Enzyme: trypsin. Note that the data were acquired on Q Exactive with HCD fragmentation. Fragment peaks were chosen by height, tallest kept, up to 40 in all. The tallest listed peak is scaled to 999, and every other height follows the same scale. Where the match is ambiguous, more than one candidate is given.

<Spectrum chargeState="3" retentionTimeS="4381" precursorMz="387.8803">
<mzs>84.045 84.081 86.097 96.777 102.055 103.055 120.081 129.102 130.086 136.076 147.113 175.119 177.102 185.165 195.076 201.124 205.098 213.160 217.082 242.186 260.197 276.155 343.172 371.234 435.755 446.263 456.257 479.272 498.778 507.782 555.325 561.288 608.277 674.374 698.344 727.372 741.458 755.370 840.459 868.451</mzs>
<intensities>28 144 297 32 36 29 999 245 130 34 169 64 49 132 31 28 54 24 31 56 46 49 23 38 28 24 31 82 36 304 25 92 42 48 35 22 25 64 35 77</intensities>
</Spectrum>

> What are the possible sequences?
#1 FGSEERPVLK (0.99)

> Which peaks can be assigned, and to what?
120.081 imm(F) | 507.782 y9++ | 86.097 imm(L/I) | 129.102 y1-H2O | 147.113 y1 | 84.081 imm(K-NH3) | 185.165 internal VL-CO | 130.086 y1-NH3 | 479.272 y8++ | 242.186 y2-H2O | 205.098 b2 | 177.102 a2 | 260.197 y2 | 371.234 y6++ | 498.778 y9-H2O++ | 102.055 imm(E) | 217.082 internal SE | 435.755 y7++ | 84.045 imm(E-H2O) | 741.458 y6 | 213.160 internal VL

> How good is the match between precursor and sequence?
+0.1 ppm, based on a calculated m/z of 387.8803.